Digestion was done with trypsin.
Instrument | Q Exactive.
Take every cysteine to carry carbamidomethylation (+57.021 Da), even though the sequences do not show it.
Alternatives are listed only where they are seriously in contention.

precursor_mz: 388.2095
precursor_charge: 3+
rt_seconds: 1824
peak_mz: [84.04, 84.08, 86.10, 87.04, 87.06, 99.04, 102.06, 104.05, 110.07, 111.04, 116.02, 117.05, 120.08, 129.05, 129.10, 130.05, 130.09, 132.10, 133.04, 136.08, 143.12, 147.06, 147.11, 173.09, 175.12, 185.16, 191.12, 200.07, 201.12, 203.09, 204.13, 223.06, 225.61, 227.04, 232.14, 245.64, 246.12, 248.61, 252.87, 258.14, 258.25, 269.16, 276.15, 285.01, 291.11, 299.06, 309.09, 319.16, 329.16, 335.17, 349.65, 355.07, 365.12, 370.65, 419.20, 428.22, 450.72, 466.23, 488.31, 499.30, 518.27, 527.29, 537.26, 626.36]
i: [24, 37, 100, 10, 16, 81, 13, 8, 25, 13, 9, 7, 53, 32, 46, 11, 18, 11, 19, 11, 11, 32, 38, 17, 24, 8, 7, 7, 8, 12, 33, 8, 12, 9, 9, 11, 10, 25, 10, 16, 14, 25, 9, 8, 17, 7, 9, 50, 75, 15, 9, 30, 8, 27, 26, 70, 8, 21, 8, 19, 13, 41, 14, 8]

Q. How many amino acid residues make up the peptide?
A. Peptide length = 11 residues.

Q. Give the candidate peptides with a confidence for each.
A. RGDVVVAFN(deam)GK
Posterior probability: 99%

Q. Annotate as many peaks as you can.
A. y(1) (147.11), y(2) (204.13), y(3) (319.16), y(4) (466.23), y(5) (537.26), b(3) (329.16), b(4) (428.22), b(5) (527.29), b(6) (626.36), y(1)-H2O (129.10), y(1)-NH3 (130.09), a(5) (499.30), Imm-K-NH3 (84.08), Imm-F (120.08)

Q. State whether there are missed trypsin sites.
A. Missed cleavages: 1; C-terminal to R1.

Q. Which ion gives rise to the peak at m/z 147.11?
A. Ion y(1) is the peak at m/z 147.11: the last residue (K), charge 1+.

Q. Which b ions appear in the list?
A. b3, b4, b5 and b6.